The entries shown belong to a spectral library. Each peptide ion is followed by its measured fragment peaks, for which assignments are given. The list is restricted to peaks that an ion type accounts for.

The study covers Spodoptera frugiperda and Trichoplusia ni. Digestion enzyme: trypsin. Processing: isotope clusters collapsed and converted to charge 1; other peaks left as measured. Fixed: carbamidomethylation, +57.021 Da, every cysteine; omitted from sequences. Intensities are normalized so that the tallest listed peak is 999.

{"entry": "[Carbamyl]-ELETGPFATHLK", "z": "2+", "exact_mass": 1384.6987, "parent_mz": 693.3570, "MZ": [120.081, 129.102, 147.112, 173.056, 286.140, 397.257, 415.189, 569.343, 813.464, 870.485, 971.530, 1100.565], "intensity": [155, 182, 138, 723, 503, 163, 108, 320, 484, 792, 999, 182], "ann": ["immonium F", "y1-18", "y1", "b1", "b2", "y3", "b3", "y5", "y7", "y8", "y9", "y10"]}
Estimated confidence: 85%

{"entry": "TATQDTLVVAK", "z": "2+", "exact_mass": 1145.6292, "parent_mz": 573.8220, "MZ": [129.102, 130.086, 145.097, 147.113, 173.092, 212.103, 218.150, 230.114, 274.139, 314.209, 317.217, 416.286, 429.234, 514.296, 630.419, 745.447, 856.472, 873.508, 974.549], "intensity": [61, 76, 672, 244, 500, 56, 297, 232, 85, 50, 305, 165, 83, 83, 76, 999, 92, 371, 667], "ann": ["y1-18", "y1-17", "a2", "y1", "b2", "internal TQ-18", "y2", "internal TQ", "b3", "internal TLV", "y3", "y4", "internal DTLV", "y10-18^2", "y6", "y7", "y8-17", "y8", "y9"]}
Estimated confidence: 99%